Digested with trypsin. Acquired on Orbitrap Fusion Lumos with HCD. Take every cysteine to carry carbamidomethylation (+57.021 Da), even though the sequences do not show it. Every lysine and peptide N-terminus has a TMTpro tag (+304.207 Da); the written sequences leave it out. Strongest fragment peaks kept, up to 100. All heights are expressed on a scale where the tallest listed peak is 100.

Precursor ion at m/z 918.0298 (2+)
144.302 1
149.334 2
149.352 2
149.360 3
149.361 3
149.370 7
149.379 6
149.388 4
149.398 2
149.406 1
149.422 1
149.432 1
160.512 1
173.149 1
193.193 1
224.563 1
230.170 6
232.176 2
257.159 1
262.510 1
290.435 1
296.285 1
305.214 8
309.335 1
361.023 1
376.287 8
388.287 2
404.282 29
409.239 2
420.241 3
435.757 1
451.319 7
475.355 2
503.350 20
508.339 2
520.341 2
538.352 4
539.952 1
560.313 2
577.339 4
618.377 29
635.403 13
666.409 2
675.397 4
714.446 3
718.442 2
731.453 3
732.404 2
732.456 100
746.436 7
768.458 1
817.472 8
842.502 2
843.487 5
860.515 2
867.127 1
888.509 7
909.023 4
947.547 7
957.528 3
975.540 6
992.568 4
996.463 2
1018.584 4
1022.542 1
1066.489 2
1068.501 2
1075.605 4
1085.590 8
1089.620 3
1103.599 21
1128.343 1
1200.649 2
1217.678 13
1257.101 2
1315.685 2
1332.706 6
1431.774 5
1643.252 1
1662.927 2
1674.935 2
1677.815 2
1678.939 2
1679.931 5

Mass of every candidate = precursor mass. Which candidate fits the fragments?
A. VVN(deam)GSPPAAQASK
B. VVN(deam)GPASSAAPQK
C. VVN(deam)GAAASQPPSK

Answer: C
Looking at matched b and y ions, we get 9 for A, 10 for B and 21 for C.

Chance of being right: 99%
Fragment ions:
- y_1, 451.319
- y_2, 538.352
- y_3, 635.403
- y_4, 732.456
- y_5, 860.515
- y_6, 947.547
- y_7, 1018.584
- y_8, 1089.620
- y_10, 1217.678
- y_11, 1332.706
- y_12, 1431.774
- b_1, 404.282
- b_2, 503.350
- b_3, 618.377
- b_4, 675.397
- b_5, 746.436
- b_6, 817.472
- b_7, 888.509
- b_8, 975.540
- b_9, 1103.599
- b_10, 1200.649
- y_2-H2O, 520.341
- y_4-H2O, 714.446
- y_5-H2O, 842.502
- y_5-NH3, 843.487
- y_11-NH3, 1315.685
- b_8-H2O, 957.528
- b_9-H2O, 1085.590
- a_1, 376.287
- a_2, 475.355
- a_5, 718.442
- a_9, 1075.605
- p-H2O 2+, 909.023
- tag ion, 305.214